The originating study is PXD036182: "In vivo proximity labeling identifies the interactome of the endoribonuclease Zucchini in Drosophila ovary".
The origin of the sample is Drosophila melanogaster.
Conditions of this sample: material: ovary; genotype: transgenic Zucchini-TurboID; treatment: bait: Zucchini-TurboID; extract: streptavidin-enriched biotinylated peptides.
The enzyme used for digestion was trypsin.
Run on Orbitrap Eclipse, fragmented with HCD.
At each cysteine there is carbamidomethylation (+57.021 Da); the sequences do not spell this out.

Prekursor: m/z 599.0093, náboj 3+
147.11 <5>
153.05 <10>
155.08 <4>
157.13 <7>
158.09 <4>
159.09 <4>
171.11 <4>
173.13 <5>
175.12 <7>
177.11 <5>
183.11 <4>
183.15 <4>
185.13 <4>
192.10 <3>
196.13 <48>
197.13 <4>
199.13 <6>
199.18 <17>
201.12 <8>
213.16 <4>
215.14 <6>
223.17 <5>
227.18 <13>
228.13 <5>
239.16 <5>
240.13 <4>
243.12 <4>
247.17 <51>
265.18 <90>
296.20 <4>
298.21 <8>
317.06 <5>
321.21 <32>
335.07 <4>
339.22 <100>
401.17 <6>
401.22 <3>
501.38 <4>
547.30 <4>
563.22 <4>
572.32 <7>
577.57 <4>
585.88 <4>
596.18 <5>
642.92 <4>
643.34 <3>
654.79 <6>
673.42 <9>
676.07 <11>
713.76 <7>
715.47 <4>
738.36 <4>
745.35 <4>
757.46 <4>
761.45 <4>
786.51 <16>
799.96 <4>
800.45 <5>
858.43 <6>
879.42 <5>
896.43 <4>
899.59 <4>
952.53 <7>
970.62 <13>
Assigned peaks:
  147.11 y1
  501.38 y4
  715.47 y6
  786.51 y7
  899.59 y8
  585.88 y11++
  738.36 b7
  896.43 b9
Candidate: DGALHMIGTLADVLLKK (0.90)
Chemical formula: C80H139N21O23S
Calculated mass: 1794.0073 Da
Precursor mass error: -0.7 ppm
Backbone bonds with an ion: 7 of 16
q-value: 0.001
Taxon: Drosophila melanogaster
Measured neutral mass: 1794.006 Da